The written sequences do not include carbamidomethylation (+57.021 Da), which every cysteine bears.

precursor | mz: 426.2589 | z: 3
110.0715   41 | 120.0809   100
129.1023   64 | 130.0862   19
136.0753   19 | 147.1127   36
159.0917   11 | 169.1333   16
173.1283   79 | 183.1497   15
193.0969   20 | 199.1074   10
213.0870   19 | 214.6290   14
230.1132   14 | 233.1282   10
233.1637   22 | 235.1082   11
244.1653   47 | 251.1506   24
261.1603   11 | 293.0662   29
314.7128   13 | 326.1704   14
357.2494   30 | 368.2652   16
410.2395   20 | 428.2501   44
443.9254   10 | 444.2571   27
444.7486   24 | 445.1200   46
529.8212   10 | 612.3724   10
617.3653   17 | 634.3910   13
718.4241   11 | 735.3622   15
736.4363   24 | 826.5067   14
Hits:
1. SLLHTLALPSPK - 99%
Formula: C59H101N15O16; Precursor mass error: -0.2 ppm; Share of listed intensity explained: 44%; Bond coverage: 6 of 11; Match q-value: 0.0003; Protein: Serpin A11 (SERPINA11, Q86U17); Position in protein: 121-132; Taxon: Homo sapiens; Precursor neutral mass: 1275.755 Da
Ion assignments: 173.1283 [a2]; 129.1023 [y1-18]; 244.1653 [y2]; 428.2501 [y4]; 110.0715 [imm. H]; 147.1127 [y1]; 736.4363 [b7]; 410.2395 [y4-18]; 130.0862 [y1-17]; 214.6290 [y4^2]; 826.5067 [y8]; 718.4241 [b7-18]; 529.8212 [y10-18^2]; 612.3724 [y6]

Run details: The sample derives from Homo sapiens. The digestion used trypsin. Which instrument and fragmentation? Q Exactive and HCD.